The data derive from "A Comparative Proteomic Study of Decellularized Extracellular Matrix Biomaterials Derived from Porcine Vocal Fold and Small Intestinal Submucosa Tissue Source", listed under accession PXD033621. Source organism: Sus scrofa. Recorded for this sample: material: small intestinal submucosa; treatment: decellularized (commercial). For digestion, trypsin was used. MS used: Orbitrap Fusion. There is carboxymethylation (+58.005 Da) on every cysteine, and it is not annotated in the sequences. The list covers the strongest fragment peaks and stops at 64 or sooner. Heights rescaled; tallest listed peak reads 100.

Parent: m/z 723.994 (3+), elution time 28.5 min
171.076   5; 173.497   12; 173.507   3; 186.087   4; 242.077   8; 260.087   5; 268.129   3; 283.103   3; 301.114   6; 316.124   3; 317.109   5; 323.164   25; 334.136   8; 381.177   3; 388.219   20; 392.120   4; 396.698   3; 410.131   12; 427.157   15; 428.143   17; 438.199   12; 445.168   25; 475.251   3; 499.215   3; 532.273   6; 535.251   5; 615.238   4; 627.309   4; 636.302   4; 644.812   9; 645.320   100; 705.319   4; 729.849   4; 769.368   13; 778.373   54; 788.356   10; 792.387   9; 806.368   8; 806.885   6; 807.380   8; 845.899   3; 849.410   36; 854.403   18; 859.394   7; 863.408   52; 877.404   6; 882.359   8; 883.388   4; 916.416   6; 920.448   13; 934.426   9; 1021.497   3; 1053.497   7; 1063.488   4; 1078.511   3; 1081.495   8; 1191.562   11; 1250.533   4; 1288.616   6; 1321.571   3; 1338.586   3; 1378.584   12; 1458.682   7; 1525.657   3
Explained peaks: y4 388.22, y5 +S 475.25, y6 +G 532.27, y7 +P(ox) 645.32, y7(2+) 323.16, y8 +F 792.39, y8(2+) 396.70, y9 +G 849.41, y10 +A 920.45, y11 +T 1021.50, y12 +G 1078.51, y13 +P(ox) 1191.56, y14 +P 1288.62, y14(2+) 644.81, y16 +P(ox)G 1458.68, y16(2+) 729.85, y17(2+) +P 778.37, y18(2+) +G 806.89, y19(2+) +P(ox) 863.41, b3 +GSD 260.09, b4 +G 317.11, b5 +Q 445.17, b7 +P(ox)G 615.24, b10 +PP(ox)G 882.36, b14 1250.53, b15 +A 1321.57, b16 +G 1378.58, b17 +F 1525.66, y7-H2O 627.31, y14-NH3(2+) 636.30, y17-H2O(2+) 769.37, y19-H2O(2+) 854.40, b3-H2O 242.08, b5-H2O 427.16, b5-NH3 428.14, internal-P(ox)G 171.08, internal-GQ 186.09, internal-P(ox)GP 268.13, internal-DGQ 301.11, internal-P(ox)GPP(ox) 381.18, internal-P(ox)GPP(ox)G 438.20, internal-P(ox)GSP(ox)GA 499.22, internal-P(ox)GPP(ox)GP 535.25, y18(2+)+i 807.38
Sequence: GSDGQP(ox)GPP(ox)GPP(ox)GTAGFP(ox)GSP(ox)GAK
Confidence in the match: 75%